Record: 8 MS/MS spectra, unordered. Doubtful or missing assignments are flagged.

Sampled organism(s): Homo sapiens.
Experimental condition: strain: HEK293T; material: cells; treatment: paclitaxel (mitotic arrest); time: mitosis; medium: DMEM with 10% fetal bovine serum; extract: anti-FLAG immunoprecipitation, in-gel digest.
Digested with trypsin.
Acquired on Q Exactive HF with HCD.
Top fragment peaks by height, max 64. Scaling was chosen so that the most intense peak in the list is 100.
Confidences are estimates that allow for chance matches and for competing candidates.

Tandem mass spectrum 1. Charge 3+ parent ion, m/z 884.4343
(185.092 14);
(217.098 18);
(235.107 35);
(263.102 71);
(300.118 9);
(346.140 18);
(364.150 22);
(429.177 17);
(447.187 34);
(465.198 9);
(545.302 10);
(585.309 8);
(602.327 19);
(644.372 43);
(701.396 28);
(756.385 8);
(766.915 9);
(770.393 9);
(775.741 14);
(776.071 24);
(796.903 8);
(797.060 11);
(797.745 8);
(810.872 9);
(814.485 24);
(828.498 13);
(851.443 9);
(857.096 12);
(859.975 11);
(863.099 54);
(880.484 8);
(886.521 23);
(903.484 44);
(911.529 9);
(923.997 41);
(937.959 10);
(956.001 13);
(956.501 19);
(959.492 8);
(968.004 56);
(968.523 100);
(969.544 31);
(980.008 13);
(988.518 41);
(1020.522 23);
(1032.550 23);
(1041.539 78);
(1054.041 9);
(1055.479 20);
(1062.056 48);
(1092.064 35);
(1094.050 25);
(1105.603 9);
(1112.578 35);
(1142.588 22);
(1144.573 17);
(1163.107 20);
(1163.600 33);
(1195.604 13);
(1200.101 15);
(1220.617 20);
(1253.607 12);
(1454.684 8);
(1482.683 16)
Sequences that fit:
* FDTTFESARPTQTHM(+15.99)ALVQLE(+57.02)R (0.50)
* FDTTFESARPTQTH(+57.02)M(+15.99)ALVQLER (0.20)
Peak labels (best match): {"y4": 602.327, "y5": 701.396, "y6": 814.485, "y8": 1032.550, "y9(2+)": 585.309, "y16(2+)": 956.001, "y17(2+)": 1020.522, "y18(2+)": 1094.050, "y19(2+)": 1144.573, "b2": 263.102, "b3": 364.150, "b4": 465.198, "b9": 1055.479, "b13": 1482.683, "y9-CH4SO": 1105.603, "y15-H2O(2+)": 903.484, "y16-CH4SO(2+)": 923.997, "y17-CH4SO(2+)": 988.518, "y18-CH4SO(2+)": 1062.056, "y19-CH4SO(2+)": 1112.578, "b3-H2O": 346.140, "b4-H2O": 447.187, "a2": 235.107, "a13": 1454.684, "precursor-CH4SO(3+)": 863.099, "y16(2+) iso1": 956.501}

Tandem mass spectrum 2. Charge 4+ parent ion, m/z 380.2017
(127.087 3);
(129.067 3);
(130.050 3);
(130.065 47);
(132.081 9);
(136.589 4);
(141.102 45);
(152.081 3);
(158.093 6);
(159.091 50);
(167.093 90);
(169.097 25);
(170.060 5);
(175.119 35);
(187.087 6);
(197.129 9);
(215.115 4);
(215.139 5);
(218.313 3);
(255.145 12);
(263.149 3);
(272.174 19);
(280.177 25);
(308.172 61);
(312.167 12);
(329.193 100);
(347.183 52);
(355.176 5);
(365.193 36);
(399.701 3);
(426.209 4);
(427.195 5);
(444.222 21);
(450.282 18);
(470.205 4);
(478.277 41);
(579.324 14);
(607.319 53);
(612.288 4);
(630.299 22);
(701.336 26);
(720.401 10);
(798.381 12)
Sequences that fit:
* (+57.02)-HLGLEIPAWDGPR (0.60)
* H(+57.02)LGLEIPAWDGPR (0.15)
Peak labels (best match): {"y1": 175.119, "y2": 272.174, "y2(2+)": 136.589, "y3": 329.193, "y4": 444.222, "y5": 630.299, "y6": 701.336, "y7": 798.381, "y7(2+)": 399.701, "b2": 308.172, "b3": 365.193, "b4": 478.277, "b5": 607.319, "b6": 720.401, "y1-NH3": 158.093, "y2-NH3": 255.145, "y3-NH3": 312.167, "y4-H2O": 426.209, "y4-NH3": 427.195, "y5-H2O": 612.288, "b3-H2O": 347.183, "a1": 167.093, "a2": 280.177, "a4": 450.282, "a5": 579.324, "PA-CO internal": 141.102, "PA internal": 169.097, "PAW internal": 355.176, "PAWD internal": 470.205, "immonium W": 159.091}

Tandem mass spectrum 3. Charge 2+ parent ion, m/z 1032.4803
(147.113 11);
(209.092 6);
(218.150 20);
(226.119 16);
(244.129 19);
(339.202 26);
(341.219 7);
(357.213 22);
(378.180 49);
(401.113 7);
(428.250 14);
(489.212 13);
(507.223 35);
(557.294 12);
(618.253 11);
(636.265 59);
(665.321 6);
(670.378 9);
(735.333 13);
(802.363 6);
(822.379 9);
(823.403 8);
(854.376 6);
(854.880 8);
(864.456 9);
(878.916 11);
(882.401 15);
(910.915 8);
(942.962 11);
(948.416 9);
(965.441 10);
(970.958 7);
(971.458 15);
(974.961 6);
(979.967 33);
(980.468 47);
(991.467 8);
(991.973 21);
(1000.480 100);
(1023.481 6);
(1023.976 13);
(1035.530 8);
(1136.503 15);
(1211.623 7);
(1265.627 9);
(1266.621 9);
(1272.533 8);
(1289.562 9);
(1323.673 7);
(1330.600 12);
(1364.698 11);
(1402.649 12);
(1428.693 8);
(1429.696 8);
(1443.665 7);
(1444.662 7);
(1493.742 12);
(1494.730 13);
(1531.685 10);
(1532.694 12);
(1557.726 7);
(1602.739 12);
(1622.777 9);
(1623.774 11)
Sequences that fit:
* DKLAELH(+57.02)GNM(+15.99)FVEEC(+57.02)AK (0.75)
Peak labels: {"y1": 147.113, "y2": 218.150, "y3": 378.180, "y4": 507.223, "y5": 636.265, "y6": 735.333, "y7": 882.401, "y14(2+)": 854.376, "y15(2+)": 910.915, "y16(2+)": 974.961, "b2": 244.129, "b3": 357.213, "b4": 428.250, "b5": 557.294, "b6": 670.378, "b7": 864.456, "b9": 1035.530, "b11(2+)": 665.321, "b12": 1428.693, "b13": 1557.726, "y4-H2O": 489.212, "y5-H2O": 618.253, "y8-CH4SO": 965.441, "y10-CH4SO": 1136.503, "y12-CH4SO": 1443.665, "y14-CH4SO(2+)": 822.379, "y15-CH4SO(2+)": 878.916, "y16-CH4SO(2+)": 942.962, "b2-H2O": 226.119, "b3-H2O": 339.202, "b11-CH4SO": 1265.627, "b12-CH4SO": 1364.698, "b13-CH4SO": 1493.742, "b14-CH4SO": 1622.777, "precursor-CH4SO(2+)": 1000.480, "precursor-H2O(2+)": 1023.481, "y14(2+) iso1": 854.880, "precursor-H2O(2+) iso1": 1023.976, "b11-CH4SO iso1": 1266.621, "b12 iso1": 1429.696, "y12-CH4SO iso1": 1444.662, "b14-CH4SO iso1": 1623.774}

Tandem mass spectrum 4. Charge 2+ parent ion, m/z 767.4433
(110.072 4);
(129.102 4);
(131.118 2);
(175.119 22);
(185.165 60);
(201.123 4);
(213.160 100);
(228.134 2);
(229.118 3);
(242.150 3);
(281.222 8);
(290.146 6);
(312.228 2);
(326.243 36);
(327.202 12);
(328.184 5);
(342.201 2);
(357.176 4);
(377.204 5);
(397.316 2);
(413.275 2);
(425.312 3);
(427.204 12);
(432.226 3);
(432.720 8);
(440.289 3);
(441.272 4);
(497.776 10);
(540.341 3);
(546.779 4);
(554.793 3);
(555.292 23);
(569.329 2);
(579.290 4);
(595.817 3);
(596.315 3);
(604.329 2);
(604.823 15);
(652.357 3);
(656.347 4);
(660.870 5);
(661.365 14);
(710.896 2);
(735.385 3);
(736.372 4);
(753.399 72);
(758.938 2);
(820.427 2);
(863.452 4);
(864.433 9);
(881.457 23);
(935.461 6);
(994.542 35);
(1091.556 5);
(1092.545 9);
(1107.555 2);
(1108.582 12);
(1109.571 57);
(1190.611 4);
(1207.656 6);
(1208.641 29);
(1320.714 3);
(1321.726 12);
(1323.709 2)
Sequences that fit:
* LVIVN(+0.98)LQPTKHDR (0.99)
Precursor mass error: +3.0 ppm | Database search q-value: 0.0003
Peak labels: {"y1": 175.119, "y2": 290.146, "y3": 427.204, "y5": 656.347, "y6": 753.399, "y6(2+)": 377.204, "y7": 881.457, "y8": 994.542, "y8(2+)": 497.776, "y9": 1109.571, "y10": 1208.641, "y10(2+)": 604.823, "y11": 1321.726, "y11(2+)": 661.365, "y12(2+)": 710.896, "b2": 213.160, "b3": 326.243, "b4": 425.312, "b5": 540.341, "y6-H2O": 735.385, "y6-NH3": 736.372, "y7-H2O": 863.452, "y7-NH3": 864.433, "y7-H2O(2+)": 432.226, "y7-NH3(2+)": 432.720, "y9-H2O": 1091.556, "y9-NH3": 1092.545, "y9-NH3(2+)": 546.779, "y10-H2O(2+)": 595.817, "y10-NH3(2+)": 596.315, "y11-H2O(2+)": 652.357, "a2": 185.165, "a4": 397.316, "N(+0.98)L-CO internal": 201.123, "N(+0.98)L internal": 229.118, "LQ internal": 242.150, "VIV internal": 312.228, "PTK internal": 327.202, "IVN(+0.98) internal": 328.184, "N(+0.98)LQ internal": 357.176, "IVN(+0.98)L internal": 441.272, "PTKHD internal": 579.290, "immonium H": 110.072}

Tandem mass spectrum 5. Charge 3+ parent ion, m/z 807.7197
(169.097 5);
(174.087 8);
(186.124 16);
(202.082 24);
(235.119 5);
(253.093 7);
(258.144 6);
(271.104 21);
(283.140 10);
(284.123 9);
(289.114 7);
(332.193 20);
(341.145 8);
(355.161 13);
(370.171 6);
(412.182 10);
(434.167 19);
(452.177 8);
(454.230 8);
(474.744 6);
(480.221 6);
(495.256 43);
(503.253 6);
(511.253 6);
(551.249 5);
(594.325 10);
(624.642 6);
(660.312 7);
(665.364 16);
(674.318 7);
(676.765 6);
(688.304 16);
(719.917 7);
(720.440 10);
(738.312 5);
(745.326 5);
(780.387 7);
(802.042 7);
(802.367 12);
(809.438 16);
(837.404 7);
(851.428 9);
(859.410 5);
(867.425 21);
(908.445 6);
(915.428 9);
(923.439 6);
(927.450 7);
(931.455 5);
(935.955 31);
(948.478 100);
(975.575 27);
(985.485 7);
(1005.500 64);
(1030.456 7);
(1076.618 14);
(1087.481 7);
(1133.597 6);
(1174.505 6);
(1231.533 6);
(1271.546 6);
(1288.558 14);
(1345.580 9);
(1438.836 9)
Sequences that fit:
* NSSYVHGGLDSNGK(+57.02)PADAVYGQK (0.35)
* NSSYVHGGLD(+57.02)SNGKPADAVYGQK (0.35)
Peak labels (best match): {"y3": 332.193, "y4": 495.256, "y5": 594.325, "y6": 665.364, "y7": 780.387, "y8": 851.428, "y9": 948.478, "y9(2+)": 474.744, "y10": 1133.597, "y17(2+)": 867.425, "y18(2+)": 935.955, "y19(2+)": 985.485, "b2": 202.082, "b3": 289.114, "b4": 452.177, "b5": 551.249, "b6": 688.304, "b7": 745.326, "b9": 915.428, "b10": 1030.456, "b12": 1231.533, "b13": 1288.558, "y2-NH3": 258.144, "y9-NH3": 931.455, "y18-NH3(2+)": 927.450, "b3-H2O": 271.104, "b4-H2O": 434.167, "a2": 174.087, "a6": 660.312, "precursor-NH3(3+)": 802.042, "PA internal": 169.097, "PAD internal": 284.123, "PADA internal": 355.161, "PADAV internal": 454.230}

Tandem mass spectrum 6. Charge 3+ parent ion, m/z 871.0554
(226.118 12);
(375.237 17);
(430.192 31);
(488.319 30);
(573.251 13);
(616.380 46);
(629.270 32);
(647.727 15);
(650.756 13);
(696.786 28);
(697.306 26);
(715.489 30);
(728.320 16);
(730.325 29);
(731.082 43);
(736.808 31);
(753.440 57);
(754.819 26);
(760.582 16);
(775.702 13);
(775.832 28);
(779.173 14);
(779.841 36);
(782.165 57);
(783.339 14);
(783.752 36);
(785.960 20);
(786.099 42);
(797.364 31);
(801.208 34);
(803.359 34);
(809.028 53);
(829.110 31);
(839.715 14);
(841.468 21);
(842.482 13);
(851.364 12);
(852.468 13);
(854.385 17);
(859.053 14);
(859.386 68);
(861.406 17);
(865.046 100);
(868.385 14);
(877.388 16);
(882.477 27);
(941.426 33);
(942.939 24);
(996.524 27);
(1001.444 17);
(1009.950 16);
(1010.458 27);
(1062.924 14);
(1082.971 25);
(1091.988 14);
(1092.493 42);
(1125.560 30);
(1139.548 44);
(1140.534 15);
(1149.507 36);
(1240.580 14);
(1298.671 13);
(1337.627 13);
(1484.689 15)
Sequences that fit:
* ADKDYHFKVDNDENEHQLSLR plus a calcium ion in place of two protons (+37.947 Da), site not determined (0.90)
Peak labels: {"y3": 375.237, "y4": 488.319, "y5": 616.380, "y6": 753.440, "y7": 882.477, "y8": 996.524, "y9": 1125.560, "y10": 1240.580, "y15(2+)": 941.426, "y16(2+)": 1009.950, "b4": 430.192, "b6": 730.325, "b7": 877.388, "b10(2+)": 629.270, "y11-NH3": 1337.627, "y16-NH3(2+)": 1001.444, "y17-NH3(2+)": 1082.971, "b7-H2O": 859.386, "precursor-H2O(3+)": 865.046, "y16(2+) iso1": 1010.458}

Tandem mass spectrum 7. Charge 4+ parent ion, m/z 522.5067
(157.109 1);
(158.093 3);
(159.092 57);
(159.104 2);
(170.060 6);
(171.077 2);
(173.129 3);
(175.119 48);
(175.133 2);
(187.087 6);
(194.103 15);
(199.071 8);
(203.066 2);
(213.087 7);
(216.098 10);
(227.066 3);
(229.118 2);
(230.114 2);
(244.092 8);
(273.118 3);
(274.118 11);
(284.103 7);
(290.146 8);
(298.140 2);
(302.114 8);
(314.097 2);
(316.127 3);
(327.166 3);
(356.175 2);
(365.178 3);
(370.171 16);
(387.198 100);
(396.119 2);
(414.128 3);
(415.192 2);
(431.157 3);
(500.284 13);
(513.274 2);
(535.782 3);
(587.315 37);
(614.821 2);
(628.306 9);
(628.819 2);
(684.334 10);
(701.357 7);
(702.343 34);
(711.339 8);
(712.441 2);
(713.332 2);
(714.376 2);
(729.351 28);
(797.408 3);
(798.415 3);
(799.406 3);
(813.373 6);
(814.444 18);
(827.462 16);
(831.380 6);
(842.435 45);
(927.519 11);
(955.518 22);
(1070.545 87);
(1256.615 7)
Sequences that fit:
* (+57.02)-GELRDTILDWEDSLPDR (0.65)
* GE(+57.02)LRDTILDWEDSLPDR (0.05)
Peak labels (best match): {"y1": 175.119, "y2": 290.146, "y3": 387.198, "y3(2+)": 194.103, "y4": 500.284, "y5": 587.315, "y6": 702.343, "y7": 831.380, "b2": 244.092, "b4": 513.274, "b5": 628.306, "b6": 729.351, "b6(2+)": 365.178, "b7": 842.435, "b8": 955.518, "b9": 1070.545, "b9(2+)": 535.782, "b10": 1256.615, "b10(2+)": 628.819, "y1-H2O": 157.109, "y1-NH3": 158.093, "y2-NH3": 273.118, "y3-NH3": 370.171, "y6-H2O": 684.334, "y7-H2O": 813.373, "b6-H2O": 711.339, "b6-H2O(2+)": 356.175, "a2": 216.098, "a6": 701.357, "a7": 814.444, "a8": 927.519, "DS internal": 203.066, "PD internal": 213.087, "LD internal": 229.118, "DW-CO internal": 274.118, "DW internal": 302.114, "WE internal": 316.127, "DWE internal": 431.157, "immonium W": 159.092}

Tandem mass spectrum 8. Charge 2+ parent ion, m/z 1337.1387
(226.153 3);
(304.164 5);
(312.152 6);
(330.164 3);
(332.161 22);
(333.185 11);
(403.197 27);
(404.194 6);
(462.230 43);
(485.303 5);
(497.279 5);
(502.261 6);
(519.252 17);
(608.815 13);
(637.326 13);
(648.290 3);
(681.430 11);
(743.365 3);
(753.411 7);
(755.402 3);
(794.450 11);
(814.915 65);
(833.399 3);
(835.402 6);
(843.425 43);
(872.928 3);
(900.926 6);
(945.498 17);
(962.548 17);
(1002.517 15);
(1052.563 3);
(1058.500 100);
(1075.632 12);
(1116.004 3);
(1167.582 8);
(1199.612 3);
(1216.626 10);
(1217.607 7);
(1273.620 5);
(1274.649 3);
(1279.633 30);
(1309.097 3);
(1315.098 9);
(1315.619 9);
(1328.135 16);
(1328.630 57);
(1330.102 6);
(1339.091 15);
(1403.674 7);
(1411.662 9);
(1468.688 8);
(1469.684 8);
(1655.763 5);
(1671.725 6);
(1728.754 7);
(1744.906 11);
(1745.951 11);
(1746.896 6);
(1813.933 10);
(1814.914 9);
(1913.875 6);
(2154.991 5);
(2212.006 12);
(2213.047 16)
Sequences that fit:
* DTILDWEDSLPD(+57.02)RDLALADEASR (0.35)
Peak labels: {"y3": 333.185, "y4": 462.230, "y6": 648.290, "y9": 945.498, "y11": 1216.626, "y11(2+)": 608.815, "y13(2+)": 743.365, "y15(2+)": 843.425, "y16(2+)": 900.926, "y18(2+)": 1058.500, "y19(2+)": 1116.004, "y22(2+)": 1279.633, "b3": 330.164, "b14": 1728.754, "b19": 2212.006, "y11-NH3": 1199.612, "y13-NH3": 1468.688, "y19-H2O": 2213.047, "b3-H2O": 312.152, "precursor-H2O(2+)": 1328.135, "precursor-NH3(2+)": 1328.630, "y13-NH3 iso1": 1469.684}